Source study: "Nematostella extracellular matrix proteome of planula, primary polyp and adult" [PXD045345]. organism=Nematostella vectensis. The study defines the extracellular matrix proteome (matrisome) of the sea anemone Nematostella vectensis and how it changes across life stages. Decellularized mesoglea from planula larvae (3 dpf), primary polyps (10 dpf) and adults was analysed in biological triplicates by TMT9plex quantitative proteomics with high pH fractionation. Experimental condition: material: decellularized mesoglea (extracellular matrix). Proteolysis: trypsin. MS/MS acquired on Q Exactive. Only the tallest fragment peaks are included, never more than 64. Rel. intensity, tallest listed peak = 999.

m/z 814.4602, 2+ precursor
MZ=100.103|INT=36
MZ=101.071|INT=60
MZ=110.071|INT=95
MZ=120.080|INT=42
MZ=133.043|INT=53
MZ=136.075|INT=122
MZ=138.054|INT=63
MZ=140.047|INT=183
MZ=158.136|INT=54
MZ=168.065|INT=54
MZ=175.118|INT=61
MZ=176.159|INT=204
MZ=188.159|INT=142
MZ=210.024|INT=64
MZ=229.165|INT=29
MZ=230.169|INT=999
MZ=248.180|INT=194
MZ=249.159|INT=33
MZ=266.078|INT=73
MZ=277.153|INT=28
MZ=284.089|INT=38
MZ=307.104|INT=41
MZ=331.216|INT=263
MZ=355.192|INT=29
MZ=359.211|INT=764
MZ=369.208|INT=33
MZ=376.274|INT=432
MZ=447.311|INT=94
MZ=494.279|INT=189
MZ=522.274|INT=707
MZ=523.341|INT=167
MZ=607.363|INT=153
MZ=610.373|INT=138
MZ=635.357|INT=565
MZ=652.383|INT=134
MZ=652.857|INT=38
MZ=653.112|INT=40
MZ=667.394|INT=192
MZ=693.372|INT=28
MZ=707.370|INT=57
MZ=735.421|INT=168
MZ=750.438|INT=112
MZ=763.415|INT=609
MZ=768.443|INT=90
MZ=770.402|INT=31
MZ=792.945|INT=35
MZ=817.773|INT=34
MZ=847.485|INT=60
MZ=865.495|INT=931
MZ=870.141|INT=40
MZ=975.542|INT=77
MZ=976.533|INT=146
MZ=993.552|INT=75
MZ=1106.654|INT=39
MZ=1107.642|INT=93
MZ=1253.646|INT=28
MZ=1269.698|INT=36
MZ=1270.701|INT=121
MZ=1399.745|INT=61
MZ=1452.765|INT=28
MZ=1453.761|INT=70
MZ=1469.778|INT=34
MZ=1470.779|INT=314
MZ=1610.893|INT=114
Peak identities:
  230.17 tag ion
  865.50 y(6)
  359.21 b(1)
  522.27 b(2)
  763.42 b(4)
  635.36 b(3)
  376.27 y(1)
  331.22 a(1)
  667.39 y(4)
  494.28 a(2)
  735.42 a(4)
  523.34 y(2)
  607.36 a(3)
  976.53 y(7)-NH3
  610.37 y(3)
  136.08 imm(Y)
  750.44 y(5)-H2O
  768.44 y(5)
  975.54 y(7)-H2O
  993.55 y(7)
  101.07 imm(Q)
  847.49 y(6)-H2O
  120.08 imm(F)
  1269.70 y(9)
  249.16 internal YL-CO
  277.15 internal YL
Leading candidate: (tmt)-EYLQPTGSFK(tmt) (confidence 99%)
Modifications: a TMT 6/10/11-plex tag on the N-terminus and a TMT 6/10/11-plex tag on K10; Elemental formula: C70[13C]8H120N14[15N]2O21; Theoretical neutral mass: 1626.9023 Da; Error: +2.2 ppm; Matched intensity: 71%; Bond coverage: 9 of 9; Protein: Serine racemase (NEMVEDRAFT_v1g93245, A7RTQ8); Location: 54-63; Measured neutral mass: 1626.906 Da